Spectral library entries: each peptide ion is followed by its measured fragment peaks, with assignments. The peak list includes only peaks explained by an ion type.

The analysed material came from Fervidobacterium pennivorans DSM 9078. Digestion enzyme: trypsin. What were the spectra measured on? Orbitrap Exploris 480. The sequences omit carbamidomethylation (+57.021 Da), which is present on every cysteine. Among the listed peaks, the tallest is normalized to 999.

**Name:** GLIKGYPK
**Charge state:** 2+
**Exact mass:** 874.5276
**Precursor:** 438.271
peak_mz	Rel. Int.	annotation
129.102	999	y1-H2O
130.086	154	y1-NH3
136.076	254	imm Y
143.118	859	a2
147.113	267	y1
171.113	265	b2
226.155	168	b5-H2O^2
244.166	622	y2
288.166	31	y5-NH3^2
296.677	41	y5^2
349.188	116	KGY internal
353.219	154	y6^2
407.229	48	y3
446.240	30	y4-H2O
451.304	33	b5-H2O
462.270	57	IKGY internal
464.249	351	y4
469.312	68	b5
592.345	519	y5
604.385	99	a6
632.374	293	b6
705.428	320	y6
END
Estimated confidence: 99%